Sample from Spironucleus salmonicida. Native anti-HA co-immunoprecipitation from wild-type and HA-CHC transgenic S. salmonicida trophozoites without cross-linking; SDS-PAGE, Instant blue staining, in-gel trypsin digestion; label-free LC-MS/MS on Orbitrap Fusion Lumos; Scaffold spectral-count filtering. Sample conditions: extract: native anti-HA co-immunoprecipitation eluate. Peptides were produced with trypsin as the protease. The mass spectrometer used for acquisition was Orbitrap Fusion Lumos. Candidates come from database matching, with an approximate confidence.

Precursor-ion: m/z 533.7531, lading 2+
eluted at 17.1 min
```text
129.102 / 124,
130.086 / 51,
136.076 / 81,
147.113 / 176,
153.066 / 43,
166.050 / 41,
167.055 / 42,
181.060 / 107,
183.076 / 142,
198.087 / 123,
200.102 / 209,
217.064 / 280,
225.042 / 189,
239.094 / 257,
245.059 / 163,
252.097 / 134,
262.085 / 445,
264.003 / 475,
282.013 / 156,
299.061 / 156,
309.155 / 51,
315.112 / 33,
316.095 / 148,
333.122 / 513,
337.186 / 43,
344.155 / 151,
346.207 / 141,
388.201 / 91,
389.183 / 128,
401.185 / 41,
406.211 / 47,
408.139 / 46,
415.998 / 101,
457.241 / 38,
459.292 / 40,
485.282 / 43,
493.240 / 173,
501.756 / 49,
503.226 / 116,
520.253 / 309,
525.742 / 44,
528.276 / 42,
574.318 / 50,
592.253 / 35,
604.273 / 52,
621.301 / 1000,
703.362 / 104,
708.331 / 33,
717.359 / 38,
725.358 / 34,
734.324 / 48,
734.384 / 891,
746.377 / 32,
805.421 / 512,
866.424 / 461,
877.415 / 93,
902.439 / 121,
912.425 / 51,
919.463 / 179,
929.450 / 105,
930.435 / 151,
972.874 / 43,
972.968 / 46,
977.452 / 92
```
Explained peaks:
621.301: y5
734.384: y6
333.122: b3
805.421: y7
262.085: b2
520.253: y4
919.463: y8
147.113: y1
245.059: b2-NH3
344.155: internal TNQ
316.095: b3-NH3
389.183: y3-NH3
129.102: y1-H2O
198.087: b2-CH4SO
902.439: y8-NH3
503.226: y4-NH3
388.201: y3-H2O
604.273: y5-NH3
130.086: y1-NH3
501.756: precursor-CH4SO++
406.211: y3
457.241: internal LTNQ
717.359: y6-NH3
725.358: b7-CH4SO
315.112: b3-H2O
Putative IDs: {"M[Oxidation]NALTNQMK": "99%"}
Modified residues: oxidation on M1
Chemical formula: C42H75N13O15S2
Theoretical neutral mass: 1065.4947 Da
Mass error: -2.9 ppm
Intensity explained: 56%
Backbone bonds with an ion: 7 of 8
Measured neutral mass: 1065.492 Da
Stretches of unproven order: Q7-M8
Likely also present: AQYEDIAQK, 2+, precursor 533.26. Ions: b2 200.102, y3 346.207, y4 459.292, y5 574.318, y6 703.362, y7 866.424